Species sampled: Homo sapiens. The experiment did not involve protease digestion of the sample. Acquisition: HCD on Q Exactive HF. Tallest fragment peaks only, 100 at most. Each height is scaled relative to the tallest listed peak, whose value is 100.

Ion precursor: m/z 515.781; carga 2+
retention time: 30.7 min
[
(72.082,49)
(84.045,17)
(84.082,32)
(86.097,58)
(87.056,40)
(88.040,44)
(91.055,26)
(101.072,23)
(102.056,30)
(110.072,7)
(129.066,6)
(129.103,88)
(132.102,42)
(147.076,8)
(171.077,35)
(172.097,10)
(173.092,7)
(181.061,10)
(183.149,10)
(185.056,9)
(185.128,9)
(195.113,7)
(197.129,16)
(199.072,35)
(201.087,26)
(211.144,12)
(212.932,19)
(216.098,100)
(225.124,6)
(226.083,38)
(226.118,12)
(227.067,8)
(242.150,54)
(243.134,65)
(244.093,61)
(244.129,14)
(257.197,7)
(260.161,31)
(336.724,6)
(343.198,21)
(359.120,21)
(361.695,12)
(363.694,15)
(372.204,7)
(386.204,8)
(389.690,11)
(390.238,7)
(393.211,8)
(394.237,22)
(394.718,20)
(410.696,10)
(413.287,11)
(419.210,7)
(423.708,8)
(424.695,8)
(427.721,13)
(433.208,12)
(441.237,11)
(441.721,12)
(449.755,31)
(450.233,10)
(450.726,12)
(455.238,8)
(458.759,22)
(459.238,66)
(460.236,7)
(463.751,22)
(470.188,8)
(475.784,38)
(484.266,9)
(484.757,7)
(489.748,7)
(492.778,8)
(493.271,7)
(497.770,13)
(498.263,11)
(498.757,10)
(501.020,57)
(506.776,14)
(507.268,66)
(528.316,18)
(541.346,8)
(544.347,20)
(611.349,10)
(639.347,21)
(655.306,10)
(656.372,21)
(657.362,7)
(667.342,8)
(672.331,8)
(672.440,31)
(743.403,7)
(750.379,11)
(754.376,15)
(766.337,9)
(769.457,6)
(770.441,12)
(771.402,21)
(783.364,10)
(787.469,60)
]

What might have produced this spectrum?
NEDKKGVQL (prob. 0.99)

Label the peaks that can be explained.
  72.082 V immonium
  84.045 E-H2O immonium
  84.082 K-NH3 immonium
  86.097 L/I immonium
  87.056 a1
  88.040 D immonium
  101.072 Q immonium
  102.056 E immonium
  132.102 y1
  216.098 a2
  226.083 b2-H2O
  227.067 b2-NH3
  242.150 y2-H2O
  243.134 y2-NH3
  244.093 b2
  244.129 DK internal
  257.197 KK internal
  260.161 y2
  336.724 y6^2+
  359.120 b3
  386.204 b7^2+
  394.237 y7^2+
  413.287 KKGV internal
  441.721 b8-NH3^2+
  449.755 y8-H2O^2+
  450.233 b8^2+
  458.759 y8^2+
  470.188 b4-NH3
  506.776 p-H2O^2+
  507.268 p-NH3^2+
  544.347 y5
  655.306 b6-NH3
  672.331 b6
  672.440 y6
  743.403 a7
  754.376 b7-NH3
  769.457 y7-H2O
  770.441 y7-NH3
  771.402 b7
  787.469 y7